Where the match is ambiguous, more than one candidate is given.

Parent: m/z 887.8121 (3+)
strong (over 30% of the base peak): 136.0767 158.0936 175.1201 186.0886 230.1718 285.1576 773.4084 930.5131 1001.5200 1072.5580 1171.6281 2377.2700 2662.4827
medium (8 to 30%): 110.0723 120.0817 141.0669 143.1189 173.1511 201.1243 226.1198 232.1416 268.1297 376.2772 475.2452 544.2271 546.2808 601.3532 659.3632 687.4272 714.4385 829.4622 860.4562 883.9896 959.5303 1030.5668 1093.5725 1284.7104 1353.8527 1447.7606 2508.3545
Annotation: 175.1201 -> y1 +R, 232.1416 -> y2 +G, 475.2452 -> y4 +GW, 546.2808 -> y5 +A, 659.3632 -> y6 +L, 773.4084 -> y7 +N, 1001.5200 -> y9 +DI, 1072.5580 -> y10 +A, 1171.6281 -> y11 +V, 1284.7104 -> y12 +L, 2377.2700 -> y19, 186.0886 -> b2 +NA, 285.1576 -> b3 +V, 268.1297 -> b3-NH3, 158.0936 -> a2, 201.1243 -> int. VT, 601.3532 -> int. K(tmt)QD, 687.4272 -> int. TDLK(tmt), 714.4385 -> int. DLK(tmt)Q, 136.0767 -> imm. Y, 230.1718 -> intact tag
Best candidate: NAVTDLK(tmt)QDYLVADINLAGWGR
Match confidence: 0.99
Other contenders: none found
Formula: C116[13C]4H190N31[15N]O36
Error: +0.7 ppm
Bonds covered: 12 of 21
From protein: Adenosylhomocysteinase (ahcY, Q0KF25)
Protein positions: 2-23
Observed mass: 2660.414 Da

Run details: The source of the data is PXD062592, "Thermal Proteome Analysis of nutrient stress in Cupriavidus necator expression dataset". Sample source (organism): Cupriavidus necator H16. Recorded for this sample: strain: H16; material: cells. The proteins were cleaved with trypsin. Tandem mass spectra were obtained on Q Exactive. Fragment m/z values are singly charged equivalents where a charge could be assigned, and as recorded otherwise.